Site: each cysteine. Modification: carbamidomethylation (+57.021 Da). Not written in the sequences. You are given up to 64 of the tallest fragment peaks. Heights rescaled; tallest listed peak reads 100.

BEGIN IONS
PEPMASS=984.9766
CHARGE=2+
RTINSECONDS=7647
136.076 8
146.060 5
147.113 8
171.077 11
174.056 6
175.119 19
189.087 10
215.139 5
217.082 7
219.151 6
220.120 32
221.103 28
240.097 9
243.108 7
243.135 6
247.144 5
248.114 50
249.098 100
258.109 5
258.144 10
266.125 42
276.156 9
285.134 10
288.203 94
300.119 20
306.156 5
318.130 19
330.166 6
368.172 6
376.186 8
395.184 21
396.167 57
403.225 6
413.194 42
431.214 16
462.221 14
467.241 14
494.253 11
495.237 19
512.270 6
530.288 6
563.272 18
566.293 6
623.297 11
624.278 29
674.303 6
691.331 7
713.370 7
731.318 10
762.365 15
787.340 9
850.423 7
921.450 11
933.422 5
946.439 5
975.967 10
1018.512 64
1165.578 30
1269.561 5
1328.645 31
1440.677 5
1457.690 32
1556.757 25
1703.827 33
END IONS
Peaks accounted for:
ion	m/z
y1 +R	175.119
y2 +L	288.203
y3 +D	403.225
y4 +Y	566.293
y5 +F	713.370
y6 +H	850.423
y7 +A	921.450
y8 +P	1018.512
y9 +F	1165.578
y10 +Y	1328.645
y11 +E	1457.690
y12 +V	1556.757
y13 +F	1703.827
b2 +QH	266.125
b3 +F	413.194
y11-NH3	1440.677
b2-H2O	248.114
b2-NH3	249.098
b3-H2O	395.184
b3-NH3	396.167
b4-H2O	494.253
b4-NH3	495.237
b5-H2O	623.297
b5-NH3	624.278
b6-NH3	787.340
b7-H2O	933.422
p-H2O++	975.967
FV-CO internal	219.151
FV internal	247.144
HF internal	285.134
PAH internal	306.156
FVE internal	376.186
PAHFYD internal	731.318
imm(Y)	136.076
Rank 1: QHFVEYFPAHFYDLR
Confidence: 99%
Alternatives: nothing close
Mods: none | Formula: C96H125N23O23 | Calculated monoisotopic mass: 1967.9319 Da | Share of listed intensity explained: 72% | Protein match: ATP synthase subunit d, mitochondrial (atp-5, Q17763) | Order not fixed by the main ion series: Q1-H2

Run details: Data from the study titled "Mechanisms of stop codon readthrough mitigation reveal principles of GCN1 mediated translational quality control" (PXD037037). Species listed for the study: Caenorhabditis elegans and Homo sapiens. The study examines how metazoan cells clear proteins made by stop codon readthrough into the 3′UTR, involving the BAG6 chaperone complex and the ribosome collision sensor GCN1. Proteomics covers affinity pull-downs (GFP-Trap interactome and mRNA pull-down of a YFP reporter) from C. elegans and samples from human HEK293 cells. Digestion enzyme: trypsin. MS/MS on Q Exactive HF, fragmentation by HCD.